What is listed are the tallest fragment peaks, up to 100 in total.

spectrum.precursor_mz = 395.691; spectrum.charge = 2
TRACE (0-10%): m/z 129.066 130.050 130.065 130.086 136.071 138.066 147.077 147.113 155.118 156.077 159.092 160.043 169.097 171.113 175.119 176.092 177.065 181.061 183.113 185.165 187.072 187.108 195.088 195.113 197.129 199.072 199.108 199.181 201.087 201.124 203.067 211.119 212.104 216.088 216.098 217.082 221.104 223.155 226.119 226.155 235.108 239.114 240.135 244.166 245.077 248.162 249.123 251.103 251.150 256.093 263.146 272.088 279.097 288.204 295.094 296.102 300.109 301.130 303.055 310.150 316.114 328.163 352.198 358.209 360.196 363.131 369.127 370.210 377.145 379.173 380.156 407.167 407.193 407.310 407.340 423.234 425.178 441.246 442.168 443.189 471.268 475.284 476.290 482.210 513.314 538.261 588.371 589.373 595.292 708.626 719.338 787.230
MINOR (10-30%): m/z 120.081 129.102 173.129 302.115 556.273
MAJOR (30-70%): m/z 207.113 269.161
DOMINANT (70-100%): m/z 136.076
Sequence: AYDATHL, almost certain
Calculated monoisotopic mass: 789.3657 Da
Backbone bonds with an ion: 5 of 6
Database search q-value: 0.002
From protein: S-formylglutathione hydrolase (ESD, P10768)
Residues: 201-207
Organism: Homo sapiens
Precursor neutral mass: 789.367 Da
Peptide ends: one end was not made by the enzyme
Stretches of unproven order: H6-L7
Fragment ions:
m/z 269.161: y2
m/z 370.210: y3
m/z 441.246: y4
m/z 556.273: y5
m/z 719.338: y6
m/z 235.108: b2
m/z 251.150: y2-H2O
m/z 352.198: y3-H2O
m/z 423.234: y4-H2O
m/z 538.261: y5-H2O
m/z 207.113: a2
m/z 187.072: int. DA
m/z 211.119: int. TH-CO
m/z 221.104: int. TH-H2O
m/z 239.114: int. TH
m/z 251.103: int. YD-CO
m/z 279.097: int. YD
m/z 310.150: int. ATH
m/z 425.178: int. DATH
m/z 136.076: Imm-Y

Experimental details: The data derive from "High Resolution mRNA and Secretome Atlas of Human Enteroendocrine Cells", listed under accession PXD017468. Organism: Homo sapiens. The sample: material: organoid conditioned medium; treatment: forskolin; dose: 10 µM; time: 24 h secretion after 5 days differentiation; extract: 10 kDa filtrate, endogenous peptides. The digest was prepared with trypsin. The measurements used Q Exactive HF as the mass spectrometer and HCD for fragmentation.